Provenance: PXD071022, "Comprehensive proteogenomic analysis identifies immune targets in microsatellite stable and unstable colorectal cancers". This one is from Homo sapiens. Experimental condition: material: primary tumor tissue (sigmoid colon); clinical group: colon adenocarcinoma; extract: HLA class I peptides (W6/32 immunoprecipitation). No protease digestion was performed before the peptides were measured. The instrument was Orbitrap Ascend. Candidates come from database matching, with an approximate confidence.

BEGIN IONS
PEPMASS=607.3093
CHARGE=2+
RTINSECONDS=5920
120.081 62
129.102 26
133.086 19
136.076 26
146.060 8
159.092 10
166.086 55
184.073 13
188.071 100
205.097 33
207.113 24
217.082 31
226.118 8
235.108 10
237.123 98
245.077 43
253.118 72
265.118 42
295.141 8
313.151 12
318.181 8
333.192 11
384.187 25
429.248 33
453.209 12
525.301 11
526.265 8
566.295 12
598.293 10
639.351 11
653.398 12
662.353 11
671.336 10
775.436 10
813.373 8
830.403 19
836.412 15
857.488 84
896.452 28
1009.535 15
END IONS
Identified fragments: 166.086 = y1 +F | 253.118 = y2 +S | 836.412 = y8 | 265.118 = b2 +TY | 235.108 = y2-H2O | 830.403 = b8-H2O | 237.123 = a2 | 598.293 = parent-H2O++ | 295.141 = internal-PTN-H2O | 313.151 = internal-PTN | 384.187 = internal-PTNA | 120.081 = F immonium | 136.076 = Y immonium
Match: TYLPTNASLSF, fairly confident, 90%
Calculated mass: 1212.6027 Da
Mass error: +1.1 ppm
Bonds covered: 4 of 10
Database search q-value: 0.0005
Taxon: Homo sapiens
Probable co-eluting peptide: AYKYIQELW, 2+, precursor 607.32. Ions: 205.097 = y1 | 318.181 = y2 | 526.265 = b4 | 639.351 = b5 | 896.452 = b7 | 1009.535 = b8